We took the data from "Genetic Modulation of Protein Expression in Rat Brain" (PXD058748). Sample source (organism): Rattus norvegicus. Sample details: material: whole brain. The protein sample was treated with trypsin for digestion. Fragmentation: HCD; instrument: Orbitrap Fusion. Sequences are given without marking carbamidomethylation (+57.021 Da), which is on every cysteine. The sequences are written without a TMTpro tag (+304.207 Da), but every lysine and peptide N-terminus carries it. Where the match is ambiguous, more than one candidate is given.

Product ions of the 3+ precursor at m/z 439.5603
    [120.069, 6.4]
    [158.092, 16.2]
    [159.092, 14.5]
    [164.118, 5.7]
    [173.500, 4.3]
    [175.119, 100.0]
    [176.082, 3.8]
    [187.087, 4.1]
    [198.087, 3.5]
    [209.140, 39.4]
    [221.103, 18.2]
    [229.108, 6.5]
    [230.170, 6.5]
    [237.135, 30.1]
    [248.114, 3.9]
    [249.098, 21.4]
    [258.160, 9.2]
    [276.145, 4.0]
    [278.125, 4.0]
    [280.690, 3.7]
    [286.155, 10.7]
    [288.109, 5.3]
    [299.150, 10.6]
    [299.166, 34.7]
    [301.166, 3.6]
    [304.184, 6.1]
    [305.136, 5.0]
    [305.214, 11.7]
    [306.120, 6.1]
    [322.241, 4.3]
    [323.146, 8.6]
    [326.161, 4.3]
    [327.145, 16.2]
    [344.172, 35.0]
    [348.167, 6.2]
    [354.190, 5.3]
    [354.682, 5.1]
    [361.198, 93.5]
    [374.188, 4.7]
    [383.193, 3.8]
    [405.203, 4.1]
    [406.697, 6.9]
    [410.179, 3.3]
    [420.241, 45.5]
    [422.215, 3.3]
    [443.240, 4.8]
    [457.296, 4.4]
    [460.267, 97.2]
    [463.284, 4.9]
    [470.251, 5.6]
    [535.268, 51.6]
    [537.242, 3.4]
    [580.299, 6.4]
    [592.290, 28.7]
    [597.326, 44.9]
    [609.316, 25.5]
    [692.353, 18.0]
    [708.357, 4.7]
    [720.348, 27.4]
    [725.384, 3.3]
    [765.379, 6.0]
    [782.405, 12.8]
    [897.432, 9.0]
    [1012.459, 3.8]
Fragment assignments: y1 (175.12) | y2 (361.20) | y3 (460.27) | y4 (597.33) | y4^2 (299.17) | y5 (725.38) | y6 (782.41) | y7 (897.43) | b1 (420.24) | b2 (535.27) | b3 (592.29) | b4 (720.35) | y1-NH3 (158.09) | y2-NH3 (344.17) | y3-NH3 (443.24) | y4-NH3 (580.30) | y5-NH3 (708.36) | y5-NH3^2 (354.68) | y6-NH3 (765.38) | y6-NH3^2 (383.19) | a4 (692.35) | internal HV-CO (209.14) | internal HV (237.14) | internal VW-CO (258.16) | internal VW (286.16) | internal GQH (323.15) | internal GQHV (422.22) | imm. W (159.09) | intact tag (305.21)
First choice: DDGQHVWR
Match confidence: near certain, 99%
Modified residues: only the fixed ones
Chemical formula: C51[13C]7H86N16[15N]2O17
Calculated mass: 1315.6594 Da
Precursor error: -0.2 ppm
Explained intensity: 77%
Bond coverage: 7 of 7
Measured neutral mass: 1315.659 Da
Order taken from the database: none